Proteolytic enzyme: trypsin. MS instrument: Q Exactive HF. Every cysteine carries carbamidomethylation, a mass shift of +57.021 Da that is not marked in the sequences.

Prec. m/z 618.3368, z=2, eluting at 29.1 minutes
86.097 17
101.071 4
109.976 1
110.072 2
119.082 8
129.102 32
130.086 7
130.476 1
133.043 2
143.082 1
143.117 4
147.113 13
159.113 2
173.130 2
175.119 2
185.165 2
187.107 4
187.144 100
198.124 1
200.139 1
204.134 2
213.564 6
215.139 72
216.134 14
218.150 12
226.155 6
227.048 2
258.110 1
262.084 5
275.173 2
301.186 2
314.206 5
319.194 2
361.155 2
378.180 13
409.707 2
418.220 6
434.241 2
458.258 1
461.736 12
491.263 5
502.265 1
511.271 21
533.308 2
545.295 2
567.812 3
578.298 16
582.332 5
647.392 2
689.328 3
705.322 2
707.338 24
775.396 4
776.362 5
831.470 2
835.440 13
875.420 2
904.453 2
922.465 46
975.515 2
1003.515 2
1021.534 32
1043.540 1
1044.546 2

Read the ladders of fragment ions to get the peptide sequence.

The neutral mass is 1234.659 Da for the 2+ precursor at m/z 618.3368.

Starting from water plus a proton (19.018), the y series reads from the C-terminus:
y1 147.113: +128.095 = K
y2 218.150: +71.037 = A
y3 378.180: +160.030 = C(+57.02)
y4 491.263: +113.083 = L/I
y5 578.298: +87.035 = S
y6 707.338: +129.040 = E
y7 835.440: +128.102 = K
y8 922.465: +87.025 = S
y9 1021.534: +99.069 = V
Interval from the last y ion to the full peptide (MH+): 214.13 = a gap that could be L/I + T

b series, N-terminal end first, starting from the mass of a proton (1.007):
b2 215.139: +214.132 = a gap that could be L/I + T
b3 314.206: +99.067 = V

That gives [gap 214.132]VSKESLCAK; these steps do not settle the rest. Each L may be isoleucine.

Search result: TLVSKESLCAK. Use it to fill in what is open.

214.132 = TL (calculated 214.132)
Total: 1234.659 Da calculated, 1234.659 Da from the precursor.

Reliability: 99%
Annotation: 187.144 -> a2 | 215.139 -> b2 | 922.465 -> y8 | 1021.534 -> y9 | 129.102 -> y1-H2O | 707.338 -> y6 | 511.271 -> y9^2 | 86.097 -> imm. L/I | 578.298 -> y5 | 216.134 -> SK internal | 835.440 -> y7 | 378.180 -> y3 | 147.113 -> y1 | 461.736 -> y8^2 | 218.150 -> y2 | 130.086 -> y1-NH3 | 418.220 -> y7^2 | 314.206 -> b3 | 491.263 -> y4 | 187.107 -> VS internal | 689.328 -> y6-H2O | 567.812 -> y10^2 | 409.707 -> y7-NH3^2 | 904.453 -> y8-H2O | 1003.515 -> y9-H2O | 133.043 -> imm. C(cam) | 159.113 -> VS-CO internal | 361.155 -> y3-NH3 | 198.124 -> SK-H2O internal | 200.139 -> y2-H2O | 502.265 -> y9-H2O^2 | 458.258 -> KESL internal